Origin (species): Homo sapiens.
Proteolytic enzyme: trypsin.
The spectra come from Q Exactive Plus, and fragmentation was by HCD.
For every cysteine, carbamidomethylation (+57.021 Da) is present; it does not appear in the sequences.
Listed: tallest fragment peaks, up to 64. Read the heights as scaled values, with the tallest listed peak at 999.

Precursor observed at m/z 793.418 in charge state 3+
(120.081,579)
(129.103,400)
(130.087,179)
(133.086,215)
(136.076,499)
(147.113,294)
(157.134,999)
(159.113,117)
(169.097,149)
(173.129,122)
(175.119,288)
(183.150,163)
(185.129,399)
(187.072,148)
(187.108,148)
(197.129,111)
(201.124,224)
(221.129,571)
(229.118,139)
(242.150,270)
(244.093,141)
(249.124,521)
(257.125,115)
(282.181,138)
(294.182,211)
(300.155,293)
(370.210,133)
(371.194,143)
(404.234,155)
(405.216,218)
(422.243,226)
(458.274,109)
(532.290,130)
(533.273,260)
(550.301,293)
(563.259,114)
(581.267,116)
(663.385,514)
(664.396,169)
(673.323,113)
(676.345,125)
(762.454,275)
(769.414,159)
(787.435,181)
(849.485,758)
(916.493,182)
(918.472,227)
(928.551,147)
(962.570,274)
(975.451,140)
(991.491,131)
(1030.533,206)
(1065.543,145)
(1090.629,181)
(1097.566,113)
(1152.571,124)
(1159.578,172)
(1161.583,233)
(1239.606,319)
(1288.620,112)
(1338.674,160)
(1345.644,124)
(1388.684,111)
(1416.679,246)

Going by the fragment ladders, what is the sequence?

Precursor (3+) at m/z 793.418: neutral mass 2377.232 Da.

Here is the y series, read from the C-terminus and starting from water plus a proton (19.018):
y1 147.113: +128.095 = K
y2 294.182: +147.069 = F
y3 422.243: +128.061 = Q
y4 550.301: +128.058 = Q
y5 663.385: +113.084 = L/I
y6 762.454: +99.069 = V
y7 849.485: +87.031 = S
y8 962.570: +113.085 = L/I
y(n) 1090.629: +128.059 = a gap that fits Q, or A + G (order open)
Beyond the last y ion, up to the whole peptide (MH+): 1287.61 = an open gap

Series: b; read from: N-terminus; start: a proton (1.007):
b2 185.129: +184.122 = a gap that fits A + L/I (order open)
b3 300.155: +115.026 = D
b4 371.194: +71.039 = A
b(n) 916.493: +545.299 = an open gap
b(n) 1030.533: +114.040 = N
b(n) 1159.578: +129.045 = E
b(n) 1288.620: +129.042 = E
b(n) 1345.644: +57.024 = G
b(n) 1416.679: +71.035 = A

Sequence with mass gaps: <184.122>DA<545.299>NEEGALSVLQQFK. Each L may be isoleucine.

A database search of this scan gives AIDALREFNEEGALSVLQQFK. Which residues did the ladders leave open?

AI weighs 184.121, for the gap of 184.122.
LREF weighs 545.296, for the gap of 545.299.
Total: 2377.228 Da calculated, 2377.232 Da from the precursor.

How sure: confident, 99%
Peaks accounted for: 120.081: immonium F, 129.103: y1-H2O+, 130.087: y1-NH3+, 147.113: y1+, 157.134: a2+, 159.113: int(SV-CO), 169.097: int(SV-H2O), 173.129: int(LS-CO), 185.129: b2+, 187.072: int(DA), 187.108: int(SV), 201.124: int(LS), 229.118: int(ID), 242.150: int(LQ), 244.093: int(NE), 257.125: int(QQ), 294.182: y2+, 300.155: b3+, 370.210: int(LQQ), 371.194: b4+, 404.234: y3-H2O+, 405.216: y3-NH3+, 422.243: y3+, 532.290: y4-H2O+, 533.273: y4-NH3+, 550.301: y4+, 663.385: y5+, 673.323: b12++, 762.454: y6+, 849.485: y7+, 916.493: b8+, 962.570: y8+, 1030.533: b9+, 1090.629: y10+, 1097.566: y19++, 1159.578: b10+, 1288.620: b11+, 1345.644: b12+, 1388.684: a13+, 1416.679: b13+